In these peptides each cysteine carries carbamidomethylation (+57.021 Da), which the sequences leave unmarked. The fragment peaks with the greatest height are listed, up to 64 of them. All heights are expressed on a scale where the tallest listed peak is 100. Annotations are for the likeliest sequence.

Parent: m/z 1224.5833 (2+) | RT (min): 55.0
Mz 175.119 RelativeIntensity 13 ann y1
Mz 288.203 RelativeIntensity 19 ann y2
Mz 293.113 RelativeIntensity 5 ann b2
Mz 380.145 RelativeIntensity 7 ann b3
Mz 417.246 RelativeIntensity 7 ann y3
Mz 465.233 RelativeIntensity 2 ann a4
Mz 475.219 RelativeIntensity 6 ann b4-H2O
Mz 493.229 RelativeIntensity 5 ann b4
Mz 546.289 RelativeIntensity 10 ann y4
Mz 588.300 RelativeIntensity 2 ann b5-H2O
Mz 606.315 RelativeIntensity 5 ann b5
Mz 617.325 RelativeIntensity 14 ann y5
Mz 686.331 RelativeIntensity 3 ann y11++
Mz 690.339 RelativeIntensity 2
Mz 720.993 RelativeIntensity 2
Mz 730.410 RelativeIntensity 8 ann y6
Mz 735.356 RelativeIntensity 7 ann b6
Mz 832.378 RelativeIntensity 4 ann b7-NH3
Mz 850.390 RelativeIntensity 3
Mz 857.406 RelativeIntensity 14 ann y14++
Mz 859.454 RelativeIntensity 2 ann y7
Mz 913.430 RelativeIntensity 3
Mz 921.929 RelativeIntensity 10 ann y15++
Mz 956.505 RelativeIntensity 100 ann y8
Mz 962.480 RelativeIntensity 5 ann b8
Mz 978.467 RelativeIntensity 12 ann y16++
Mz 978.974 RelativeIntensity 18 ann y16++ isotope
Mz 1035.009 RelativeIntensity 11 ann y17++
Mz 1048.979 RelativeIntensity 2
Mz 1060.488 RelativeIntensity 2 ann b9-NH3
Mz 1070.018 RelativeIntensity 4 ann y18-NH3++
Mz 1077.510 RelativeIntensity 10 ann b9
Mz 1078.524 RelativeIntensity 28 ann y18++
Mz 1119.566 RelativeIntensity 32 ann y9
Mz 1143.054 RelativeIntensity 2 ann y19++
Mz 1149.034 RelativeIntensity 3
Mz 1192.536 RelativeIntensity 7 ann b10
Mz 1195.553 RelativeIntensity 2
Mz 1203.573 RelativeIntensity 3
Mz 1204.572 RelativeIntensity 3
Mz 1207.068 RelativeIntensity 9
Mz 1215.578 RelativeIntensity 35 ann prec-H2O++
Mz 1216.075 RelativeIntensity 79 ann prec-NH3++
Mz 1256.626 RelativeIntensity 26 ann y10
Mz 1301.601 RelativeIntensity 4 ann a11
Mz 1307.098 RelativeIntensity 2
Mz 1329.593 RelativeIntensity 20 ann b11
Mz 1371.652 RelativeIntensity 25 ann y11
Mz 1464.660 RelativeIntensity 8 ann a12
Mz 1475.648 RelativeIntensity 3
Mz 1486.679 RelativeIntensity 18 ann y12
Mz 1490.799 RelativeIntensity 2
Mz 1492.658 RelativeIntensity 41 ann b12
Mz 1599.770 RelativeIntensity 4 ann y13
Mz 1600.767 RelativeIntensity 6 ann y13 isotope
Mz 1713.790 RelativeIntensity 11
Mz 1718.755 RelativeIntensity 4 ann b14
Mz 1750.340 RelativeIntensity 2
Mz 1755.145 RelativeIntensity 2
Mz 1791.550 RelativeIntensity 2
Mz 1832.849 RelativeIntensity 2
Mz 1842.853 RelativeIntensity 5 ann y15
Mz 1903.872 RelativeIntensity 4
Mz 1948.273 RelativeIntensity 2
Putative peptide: YESLLENLDDHYPELAEELR (confidence 0.99)
Formula: C108H162N26O39; Calculated mass: 2447.1492 Da; Intensity explained: 91%; Bond coverage: 19 of 19

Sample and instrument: Fragmentation by HCD. Source: synthetic peptides.